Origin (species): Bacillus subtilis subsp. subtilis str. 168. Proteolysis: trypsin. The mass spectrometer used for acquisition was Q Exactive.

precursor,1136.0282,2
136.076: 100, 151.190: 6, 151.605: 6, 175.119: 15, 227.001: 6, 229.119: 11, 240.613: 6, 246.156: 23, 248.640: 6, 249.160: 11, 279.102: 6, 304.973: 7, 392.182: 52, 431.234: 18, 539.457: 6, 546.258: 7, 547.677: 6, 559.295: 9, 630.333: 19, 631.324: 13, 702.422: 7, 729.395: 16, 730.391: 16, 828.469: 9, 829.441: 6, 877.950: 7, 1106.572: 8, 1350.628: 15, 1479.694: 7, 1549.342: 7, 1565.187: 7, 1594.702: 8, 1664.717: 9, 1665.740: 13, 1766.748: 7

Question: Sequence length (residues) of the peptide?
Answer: Peptide length = 20 residues.

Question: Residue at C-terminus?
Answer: R = arginine.

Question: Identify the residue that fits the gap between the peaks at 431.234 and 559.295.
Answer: Difference 128.061, in line with glutamine (Q) (residue mass 128.059).

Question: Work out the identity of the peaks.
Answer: 175.119 = y1 +R | 246.156 = y2 +A | 431.234 = y4 +AN | 559.295 = y5 +Q | 630.333 = y6 +A | 729.395 = y7 +V | 828.469 = y8 +V | 1350.628 = y12 | 1594.702 = y14 +DE | 1665.740 = y15 +A | 229.119 = b2 +ID | 392.182 = b3 +Y | 136.076 = Y immonium

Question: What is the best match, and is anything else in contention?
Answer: IDYLTADEEDN[+0.9840]YVVAQANAR - 0.95

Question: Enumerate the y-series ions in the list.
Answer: y1, y2, y4, y5, y6, y7, y8, y12, y14 and y15.

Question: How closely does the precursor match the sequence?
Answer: m/z (calc) = 1136.0242; error = +3.5 ppm.

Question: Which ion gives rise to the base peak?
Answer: For m/z 136.076, the assignment is Y immonium: the immonium ion of tyrosine.

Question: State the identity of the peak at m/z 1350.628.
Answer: m/z 1350.628 represents y12, namely the last 12 residues (EDNYVVAQANAR), charge 1+.